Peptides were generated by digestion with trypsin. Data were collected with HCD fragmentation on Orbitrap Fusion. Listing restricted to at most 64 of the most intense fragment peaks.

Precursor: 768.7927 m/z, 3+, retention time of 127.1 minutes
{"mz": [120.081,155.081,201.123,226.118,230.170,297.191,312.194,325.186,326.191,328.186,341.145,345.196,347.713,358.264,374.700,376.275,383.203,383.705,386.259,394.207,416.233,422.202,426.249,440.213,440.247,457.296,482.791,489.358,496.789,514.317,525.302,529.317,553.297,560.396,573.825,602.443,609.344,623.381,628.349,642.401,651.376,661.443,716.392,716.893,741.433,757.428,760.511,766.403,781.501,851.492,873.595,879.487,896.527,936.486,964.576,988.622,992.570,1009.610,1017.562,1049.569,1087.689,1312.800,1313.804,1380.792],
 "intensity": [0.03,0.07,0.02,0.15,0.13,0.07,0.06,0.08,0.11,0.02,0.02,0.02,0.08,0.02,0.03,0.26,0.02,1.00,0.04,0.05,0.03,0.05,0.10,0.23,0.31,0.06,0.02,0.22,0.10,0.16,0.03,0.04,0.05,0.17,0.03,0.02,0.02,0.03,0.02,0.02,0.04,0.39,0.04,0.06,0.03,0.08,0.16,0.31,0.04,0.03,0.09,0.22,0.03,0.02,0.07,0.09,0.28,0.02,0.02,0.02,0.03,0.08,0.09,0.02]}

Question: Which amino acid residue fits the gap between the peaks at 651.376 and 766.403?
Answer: The distance between the peaks is 115.027, which fits the residue mass of aspartate (D), 115.027.

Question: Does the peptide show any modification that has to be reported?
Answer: Yes, the following: a TMT 6/10/11-plex tag on the N-terminus and a TMT 6/10/11-plex tag on K19.

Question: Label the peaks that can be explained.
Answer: 376.275 y1+, 489.358 y2+, 560.396 y3+, 661.443 y4+, 760.511 y5+, 873.595 y6+, 988.622 y7+, 1087.689 y8+, 1312.800 y11+, 386.259 b2+, 457.296 b3+, 514.317 b4+, 651.376 b5+, 326.191 b5++, 766.403 b6+, 383.705 b6++, 879.487 b7+, 440.247 b7++, 992.570 b8+, 496.789 b8++, 573.825 b10++, 609.344 b11++, 716.392 b13++, 374.700 b6-H2O++, 358.264 a2+, 623.381 a5+, 851.492 a7+, 964.576 a8+, 155.081 int PG, 201.123 int VT, 226.118 int PGA, 325.186 int PGAV, 328.186 int VDL, 440.213 int PGAVD, 553.297 int PGAVDL, 230.170 whole tag, 716.893 b13++ M+1, 1313.804 y11+ M+1

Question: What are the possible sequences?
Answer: (+229.16)-GVAGHDLLPGAVDLVTALK(+229.16) [99%]

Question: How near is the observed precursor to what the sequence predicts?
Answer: We calculate m/z 768.7946, so the error is -2.4 ppm.

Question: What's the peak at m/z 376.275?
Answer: It is y1+ at m/z 376.275: the last residue (K), charge 1+.